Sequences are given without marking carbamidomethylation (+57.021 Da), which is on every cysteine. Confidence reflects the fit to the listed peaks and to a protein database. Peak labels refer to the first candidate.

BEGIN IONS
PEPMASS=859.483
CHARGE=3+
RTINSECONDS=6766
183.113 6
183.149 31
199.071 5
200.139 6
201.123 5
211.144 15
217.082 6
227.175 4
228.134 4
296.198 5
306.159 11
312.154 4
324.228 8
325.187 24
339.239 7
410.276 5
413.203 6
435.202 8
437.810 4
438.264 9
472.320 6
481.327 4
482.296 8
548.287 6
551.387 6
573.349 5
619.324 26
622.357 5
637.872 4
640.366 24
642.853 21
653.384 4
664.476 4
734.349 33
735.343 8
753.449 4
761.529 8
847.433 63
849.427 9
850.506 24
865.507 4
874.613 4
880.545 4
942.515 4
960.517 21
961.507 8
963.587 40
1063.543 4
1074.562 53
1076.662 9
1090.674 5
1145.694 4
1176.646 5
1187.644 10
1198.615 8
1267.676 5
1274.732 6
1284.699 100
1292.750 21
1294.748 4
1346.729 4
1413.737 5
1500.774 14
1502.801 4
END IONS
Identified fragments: 306.159 y2 +MR | 435.202 y3 +E | 548.287 y4 +L | 619.324 y5 +A | 734.349 y6 +D | 847.433 y7 +I | 960.517 y8 +I | 1074.562 y9 +N | 1187.644 y10 +I | 1284.699 y11 +P | 642.853 y11²⁺ | 1413.737 y12 +E | 1500.774 y13 +S | 413.203 b4 | 640.366 b6 +KV | 850.506 b8 +PL | 963.587 b9 +L | 482.296 b9²⁺ | 1076.662 b10 +L | 1292.750 b12 +SE | 865.507 b16²⁺ | 942.515 y8-H2O | 1267.676 y11-NH3 | 622.357 b6-H2O | 1145.694 b11-H2O | 573.349 b11-H2O²⁺ | 1274.732 b12-H2O | 637.872 b12-H2O²⁺ | 183.113 internal LS-H2O | 183.149 internal PI-CO | 199.071 internal SE-H2O | 200.139 internal IN-CO | 201.123 internal LS | 211.144 internal PI | 217.082 internal SE | 227.175 internal LL | 228.134 internal IN | 324.228 internal PLL | 325.187 internal PIN | 339.239 internal PIK | 653.384 internal PLLLSE
Assignment: DSPIKVPLLLSEPINIIDALEMR
P(correct): 0.99
Chemical formula: C116H198N28O35S | Calculated monoisotopic mass: 2575.4295 Da | Protein's organism: Homo sapiens | Order not shown by the fragments: D1-I4, K5-V6, P7-L8, M22-R23

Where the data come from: The sample under study is from Homo sapiens. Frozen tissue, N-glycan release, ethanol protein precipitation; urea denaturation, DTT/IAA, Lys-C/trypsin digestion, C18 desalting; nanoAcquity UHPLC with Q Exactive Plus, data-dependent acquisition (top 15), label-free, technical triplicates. Conditions of this sample: material: lung tissue; clinical group: adjacent non-malignant lung tissue; method: nanoLC-MS/MS, Q Exactive Plus, data-dependent, label-free. Fragmentation mode: HCD.